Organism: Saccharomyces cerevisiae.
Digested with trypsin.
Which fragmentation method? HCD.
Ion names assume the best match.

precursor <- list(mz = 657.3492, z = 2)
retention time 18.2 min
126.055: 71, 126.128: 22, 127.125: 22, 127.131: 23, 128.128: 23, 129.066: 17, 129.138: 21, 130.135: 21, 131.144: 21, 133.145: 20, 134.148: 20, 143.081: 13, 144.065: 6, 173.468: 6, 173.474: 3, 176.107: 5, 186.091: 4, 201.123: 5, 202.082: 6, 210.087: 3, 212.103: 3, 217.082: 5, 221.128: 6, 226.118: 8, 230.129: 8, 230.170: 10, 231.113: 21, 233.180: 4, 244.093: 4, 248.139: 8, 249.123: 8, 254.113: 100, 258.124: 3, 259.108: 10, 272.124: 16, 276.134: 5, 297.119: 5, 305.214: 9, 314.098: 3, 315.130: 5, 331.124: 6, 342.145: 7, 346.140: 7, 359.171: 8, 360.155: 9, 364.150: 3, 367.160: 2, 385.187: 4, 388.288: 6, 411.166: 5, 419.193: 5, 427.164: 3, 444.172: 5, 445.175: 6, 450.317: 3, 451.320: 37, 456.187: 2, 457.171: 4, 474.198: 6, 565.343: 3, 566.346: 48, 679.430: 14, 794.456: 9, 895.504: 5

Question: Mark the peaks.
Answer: y1 +K(itraq8) 451.320, y2 +D 566.346, y3 +I 679.430, y4 +D 794.456, y5 +T 895.504, b1 +(ac)-T 144.065, b2 +Q 272.124, b3 +F 419.193, b2-H2O 254.113, FTD-H2O internal 346.140, FTD internal 364.150, tag ion 305.214

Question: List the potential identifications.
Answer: (ac)-TQFTDIDK(itraq8)
ID confidence: 99%
Other possibilities: -